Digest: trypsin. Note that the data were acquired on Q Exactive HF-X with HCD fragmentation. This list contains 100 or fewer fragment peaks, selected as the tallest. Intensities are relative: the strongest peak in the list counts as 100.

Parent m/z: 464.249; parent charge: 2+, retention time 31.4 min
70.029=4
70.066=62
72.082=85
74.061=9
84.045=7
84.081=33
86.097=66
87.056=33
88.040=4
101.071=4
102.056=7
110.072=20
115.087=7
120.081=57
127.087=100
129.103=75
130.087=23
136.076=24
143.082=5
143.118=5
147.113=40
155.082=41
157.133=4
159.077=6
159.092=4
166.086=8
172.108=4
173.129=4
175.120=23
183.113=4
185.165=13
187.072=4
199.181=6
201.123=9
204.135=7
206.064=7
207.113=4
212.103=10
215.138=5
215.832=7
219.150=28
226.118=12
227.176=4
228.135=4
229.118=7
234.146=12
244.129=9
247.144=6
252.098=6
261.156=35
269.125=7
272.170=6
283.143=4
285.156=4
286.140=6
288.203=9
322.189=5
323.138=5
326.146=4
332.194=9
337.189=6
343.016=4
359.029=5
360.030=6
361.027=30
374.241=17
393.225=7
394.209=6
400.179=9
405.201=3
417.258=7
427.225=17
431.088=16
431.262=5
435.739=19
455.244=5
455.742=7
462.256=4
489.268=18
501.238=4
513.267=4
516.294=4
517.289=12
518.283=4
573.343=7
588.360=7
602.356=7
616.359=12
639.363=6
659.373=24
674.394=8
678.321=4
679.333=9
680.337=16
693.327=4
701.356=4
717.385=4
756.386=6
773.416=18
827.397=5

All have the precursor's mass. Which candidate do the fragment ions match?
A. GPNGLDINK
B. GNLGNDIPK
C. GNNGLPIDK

Candidate A: GPNGLDINK.

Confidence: 0.99
Interpreted peaks:
147.113: y1
261.156: y2
374.241: y3
489.268: y4
602.356: y5
659.373: y6
773.416: y7
435.739: y8(2+)
155.082: b2
269.125: b3
326.146: b4
129.103: y1-H2O
130.087: y1-NH3
244.129: y2-NH3
756.386: y7-NH3
427.225: y8-NH3(2+)
252.098: b3-NH3
127.087: a2
455.244: precursor-H2O(2+)
285.156: internal NGL
286.140: internal GLD
70.066: imm(P)
84.081: imm(K-NH3)
86.097: imm(L/I)
87.056: imm(N)
88.040: imm(D)